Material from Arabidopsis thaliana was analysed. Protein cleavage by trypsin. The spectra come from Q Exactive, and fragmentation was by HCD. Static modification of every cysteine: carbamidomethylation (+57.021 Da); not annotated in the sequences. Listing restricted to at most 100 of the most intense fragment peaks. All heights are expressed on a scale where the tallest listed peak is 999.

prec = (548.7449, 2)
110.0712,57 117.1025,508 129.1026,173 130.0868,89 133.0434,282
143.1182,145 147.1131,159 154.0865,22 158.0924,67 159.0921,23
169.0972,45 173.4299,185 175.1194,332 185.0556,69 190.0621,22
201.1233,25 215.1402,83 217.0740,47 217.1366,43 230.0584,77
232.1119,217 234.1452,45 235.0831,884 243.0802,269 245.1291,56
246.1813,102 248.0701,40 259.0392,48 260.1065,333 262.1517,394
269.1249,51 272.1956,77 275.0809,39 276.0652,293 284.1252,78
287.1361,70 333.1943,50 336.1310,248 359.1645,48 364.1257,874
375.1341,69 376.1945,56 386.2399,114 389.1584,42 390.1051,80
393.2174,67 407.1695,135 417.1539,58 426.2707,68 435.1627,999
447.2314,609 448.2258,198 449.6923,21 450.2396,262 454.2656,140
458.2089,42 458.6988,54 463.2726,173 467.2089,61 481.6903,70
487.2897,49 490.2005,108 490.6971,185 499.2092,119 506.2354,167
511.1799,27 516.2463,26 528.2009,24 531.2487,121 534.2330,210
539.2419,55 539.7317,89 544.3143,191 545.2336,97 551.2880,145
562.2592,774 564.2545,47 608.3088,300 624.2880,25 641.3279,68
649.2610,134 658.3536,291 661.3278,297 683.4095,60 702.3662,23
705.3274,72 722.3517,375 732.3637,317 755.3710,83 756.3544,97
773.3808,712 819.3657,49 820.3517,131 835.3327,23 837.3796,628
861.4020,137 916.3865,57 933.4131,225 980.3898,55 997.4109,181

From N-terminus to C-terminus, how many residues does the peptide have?
Residue count: 10.

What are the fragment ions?
147.1131 = y1, 246.1813 = y2, 393.2174 = y3, 450.2396 = y4, 551.2880 = y5, 608.3088 = y6, 722.3517 = y7, 837.3796 = y8, 997.4109 = y9, 499.2092 = y9++, 260.1065 = b2, 375.1341 = b3, 129.1026 = y1-H2O, 130.0868 = y1-NH3, 376.1945 = y3-NH3, 386.2399 = y4-CH4SO, 487.2897 = y5-CH4SO, 544.3143 = y6-CH4SO, 658.3536 = y7-CH4SO, 705.3274 = y7-NH3, 773.3808 = y8-CH4SO, 819.3657 = y8-H2O, 820.3517 = y8-NH3, 933.4131 = y9-CH4SO, 980.3898 = y9-NH3, 467.2089 = y9-CH4SO++, 490.2005 = y9-H2O++, 490.6971 = y9-NH3++, 232.1119 = a2, 133.0434 = immonium C(cam)

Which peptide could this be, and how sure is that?
VCDNGTGM[Oxidation]VK
Match probability: 0.99

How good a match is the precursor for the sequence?
The calculated m/z equals 548.7417; accordingly, the error equals +5.8 ppm.

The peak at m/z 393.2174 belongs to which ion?
Identity of m/z 393.2174: y3 - the last 3 residues (MVK), charge 1+.

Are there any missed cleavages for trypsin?
No, none.

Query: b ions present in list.
b2 and b3.